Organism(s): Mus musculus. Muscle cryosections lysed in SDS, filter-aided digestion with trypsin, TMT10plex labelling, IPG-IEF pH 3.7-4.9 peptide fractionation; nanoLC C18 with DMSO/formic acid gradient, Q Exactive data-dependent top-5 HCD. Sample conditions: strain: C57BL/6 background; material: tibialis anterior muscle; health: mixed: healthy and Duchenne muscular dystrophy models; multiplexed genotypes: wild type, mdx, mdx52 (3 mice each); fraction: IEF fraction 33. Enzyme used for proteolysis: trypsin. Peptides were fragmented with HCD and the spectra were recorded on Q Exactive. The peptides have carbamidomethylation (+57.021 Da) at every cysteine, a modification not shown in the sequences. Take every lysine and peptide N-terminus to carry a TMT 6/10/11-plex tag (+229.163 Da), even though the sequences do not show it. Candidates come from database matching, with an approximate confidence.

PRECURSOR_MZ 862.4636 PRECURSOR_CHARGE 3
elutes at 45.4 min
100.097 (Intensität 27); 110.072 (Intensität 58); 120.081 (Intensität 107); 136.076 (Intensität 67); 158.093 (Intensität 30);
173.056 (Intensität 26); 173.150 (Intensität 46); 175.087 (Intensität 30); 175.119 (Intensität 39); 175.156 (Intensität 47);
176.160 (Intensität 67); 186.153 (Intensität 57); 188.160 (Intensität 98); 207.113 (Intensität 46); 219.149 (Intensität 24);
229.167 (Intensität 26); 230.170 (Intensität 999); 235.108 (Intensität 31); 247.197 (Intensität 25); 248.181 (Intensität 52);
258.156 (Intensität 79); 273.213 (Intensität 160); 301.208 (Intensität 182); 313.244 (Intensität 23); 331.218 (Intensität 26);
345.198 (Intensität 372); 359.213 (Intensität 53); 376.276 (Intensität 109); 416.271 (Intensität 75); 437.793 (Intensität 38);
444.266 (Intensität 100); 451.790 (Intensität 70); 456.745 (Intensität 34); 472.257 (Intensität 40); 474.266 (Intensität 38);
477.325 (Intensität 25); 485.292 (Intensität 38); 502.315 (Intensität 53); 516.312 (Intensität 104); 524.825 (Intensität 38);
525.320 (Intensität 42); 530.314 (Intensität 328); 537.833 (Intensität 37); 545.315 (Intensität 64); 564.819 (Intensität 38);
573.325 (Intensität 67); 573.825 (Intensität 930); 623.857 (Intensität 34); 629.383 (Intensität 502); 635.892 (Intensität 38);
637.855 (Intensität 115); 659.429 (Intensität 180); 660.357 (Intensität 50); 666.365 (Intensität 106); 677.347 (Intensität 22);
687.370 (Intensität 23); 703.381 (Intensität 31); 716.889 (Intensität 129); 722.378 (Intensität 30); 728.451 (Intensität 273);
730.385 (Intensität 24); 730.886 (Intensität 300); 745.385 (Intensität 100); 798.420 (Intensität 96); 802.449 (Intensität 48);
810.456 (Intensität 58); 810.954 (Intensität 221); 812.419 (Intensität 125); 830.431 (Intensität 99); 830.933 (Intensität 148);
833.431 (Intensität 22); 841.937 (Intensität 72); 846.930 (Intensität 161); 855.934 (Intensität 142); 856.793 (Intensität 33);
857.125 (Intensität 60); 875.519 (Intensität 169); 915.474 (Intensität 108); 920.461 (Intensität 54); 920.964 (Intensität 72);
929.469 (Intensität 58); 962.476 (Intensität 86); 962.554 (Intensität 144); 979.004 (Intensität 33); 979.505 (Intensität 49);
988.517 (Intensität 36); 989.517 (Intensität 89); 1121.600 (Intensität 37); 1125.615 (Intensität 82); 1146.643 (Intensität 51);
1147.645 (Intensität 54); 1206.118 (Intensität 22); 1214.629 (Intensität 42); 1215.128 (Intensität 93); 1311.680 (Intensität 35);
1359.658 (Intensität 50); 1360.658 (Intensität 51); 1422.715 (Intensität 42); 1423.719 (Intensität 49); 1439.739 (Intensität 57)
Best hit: DVTKEDQGEYSFVVD[-18.0106]GK (fairly high, 90%)
Modifications: dehydration on D15; Calculated monoisotopic mass: 2584.3629 Da; Precursor error: +2.3 ppm; Intensity explained: 63%; Cleavages seen: 15 of 16; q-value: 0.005; Protein: Titin (Ttn, A2ASS6); Taxon: Mus musculus; Precursor neutral mass: 2584.369 Da
Marked peaks: 120.08 Imm-F; 136.08 Imm-Y; 207.11 int SF-CO; 230.17 tag ion; 235.11 int SF; 345.20 b1; 376.28 y1; 416.27 a2; 444.27 b2; 451.79 b4 2+; 516.31 b5 2+; 530.31 y3; 545.32 b3; 564.82 b6-H2O 2+; 573.83 b6 2+; 629.38 y4; 637.86 b7 2+; 666.37 b8 2+; 703.38 int TKED; 722.38 b9-NH3 2+; 728.45 y5; 730.89 b9 2+; 812.42 b10 2+; 846.93 b11-H2O 2+; 855.93 b11 2+; 856.79 prec-NH3 3+; 857.13 prec-NH3 3+ 13C; 875.52 y6; 920.46 b12-H2O 2+; 920.96 b12-NH3 2+; 929.47 b12 2+; 962.55 y7; 979.00 b13 2+; 979.51 b13 2+ 13C; 1125.62 y8; 1146.64 b6; 1147.65 b6 13C; 1311.68 y10; 1422.72 y11-NH3; 1423.72 y11-NH3 13C; 1439.74 y11